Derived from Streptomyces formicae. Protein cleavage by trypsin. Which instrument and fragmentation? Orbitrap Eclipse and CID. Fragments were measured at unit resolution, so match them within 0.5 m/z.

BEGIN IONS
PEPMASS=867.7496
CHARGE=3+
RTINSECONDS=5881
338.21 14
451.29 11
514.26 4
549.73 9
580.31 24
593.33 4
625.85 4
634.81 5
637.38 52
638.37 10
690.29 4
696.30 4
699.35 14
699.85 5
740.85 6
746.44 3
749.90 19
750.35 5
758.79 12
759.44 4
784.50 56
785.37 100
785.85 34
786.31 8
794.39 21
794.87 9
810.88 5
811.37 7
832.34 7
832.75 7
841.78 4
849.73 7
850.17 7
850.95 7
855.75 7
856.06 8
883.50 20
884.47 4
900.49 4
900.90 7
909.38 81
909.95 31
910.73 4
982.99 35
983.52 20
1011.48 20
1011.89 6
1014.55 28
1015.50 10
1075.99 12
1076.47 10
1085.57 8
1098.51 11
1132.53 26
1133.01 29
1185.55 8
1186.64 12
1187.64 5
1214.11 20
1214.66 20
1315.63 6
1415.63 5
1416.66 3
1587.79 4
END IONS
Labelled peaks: [(338.21, "y2"), (451.29, "y3"), (580.31, "y4"), (637.38, "y5"), (784.50, "y6"), (883.50, "y7"), (1014.55, "y8"), (1085.57, "y9"), (1186.64, "y10"), (1315.63, "y11"), (696.30, "b3"), (1098.51, "b7"), (1185.55, "b8"), (1415.63, "b10"), (758.79, "b11^2"), (1587.79, "b12"), (794.39, "b12^2"), (909.38, "b14^2"), (982.99, "b15^2"), (1011.48, "b16^2"), (1075.99, "b17^2"), (1133.01, "b18^2"), (1214.11, "b19^2"), (699.35, "b10-H2O^2"), (749.90, "b11-H2O^2"), (785.37, "b12-H2O^2"), (900.49, "b14-H2O^2"), (638.37, "y5 M+1"), (1015.50, "y8 M+1"), (1187.64, "y10 M+1")]
Match: [TMTpro]-YDLSEDASTETAMVFGELYR
Probability: 99%
Other contenders: none
Modified residues: a TMTpro tag on the N-terminus | Calculated monoisotopic mass: 2600.2277 Da | Precursor error: -0.3 ppm | Matched intensity: 68% | Cleavages seen: 14 of 19 | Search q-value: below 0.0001